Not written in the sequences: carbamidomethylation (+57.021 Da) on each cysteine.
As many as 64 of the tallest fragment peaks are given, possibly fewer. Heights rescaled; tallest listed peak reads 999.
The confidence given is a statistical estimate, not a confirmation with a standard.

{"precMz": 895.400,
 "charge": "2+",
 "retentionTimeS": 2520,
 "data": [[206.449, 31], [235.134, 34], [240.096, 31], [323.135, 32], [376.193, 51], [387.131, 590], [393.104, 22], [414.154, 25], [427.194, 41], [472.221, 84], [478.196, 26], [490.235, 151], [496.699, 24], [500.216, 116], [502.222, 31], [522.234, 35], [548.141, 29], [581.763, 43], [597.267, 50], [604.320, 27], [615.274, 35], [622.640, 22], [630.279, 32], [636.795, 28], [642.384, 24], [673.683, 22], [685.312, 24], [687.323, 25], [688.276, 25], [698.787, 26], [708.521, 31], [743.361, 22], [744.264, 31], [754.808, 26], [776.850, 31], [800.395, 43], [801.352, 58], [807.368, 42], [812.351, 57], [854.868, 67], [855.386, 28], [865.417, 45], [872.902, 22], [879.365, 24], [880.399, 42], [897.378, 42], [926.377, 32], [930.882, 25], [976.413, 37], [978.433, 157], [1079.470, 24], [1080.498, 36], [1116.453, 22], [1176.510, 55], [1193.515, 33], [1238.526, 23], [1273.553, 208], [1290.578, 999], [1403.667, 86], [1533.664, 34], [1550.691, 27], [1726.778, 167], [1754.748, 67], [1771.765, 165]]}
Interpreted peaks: {"y3": 376.193, "y4": 490.235, "y7": 807.368, "y9": 978.433, "y10": 1079.470, "y11": 1193.515, "y12": 1290.578, "y13": 1403.667, "y14": 1550.691, "b2": 240.096, "b3": 387.131, "b4": 500.216, "b5": 597.267, "b7": 812.351, "y4-18": 472.221, "y8-64": 800.395, "y11-17": 1176.510, "y12-17": 1273.553, "y12-18(2+)": 636.795, "y14-17": 1533.664, "b3-64": 323.135, "int PNTN": 427.194}
Candidates, best first:
1. (pyro)-QQM(ox)LPNTNGGM(ox)LNSNR (almost certain, 99%)
Mods: cyclisation to pyroglutamate on the N-terminus, oxidation on M3 and oxidation on M11
Molecular formula: C70H116N24O27S2
Theoretical neutral mass: 1788.7883 Da
Species: Escherichia coli
Precursor neutral mass: 1788.785 Da

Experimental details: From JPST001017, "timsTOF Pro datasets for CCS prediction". Origin (species): Escherichia coli. Sample details: run type: fraction series; extract: tryptic digest, SCX StageTip fractionation; fraction: SCX fraction 2. Protein digestion was performed with trypsin. Mass spectrometer: timsTOF Pro.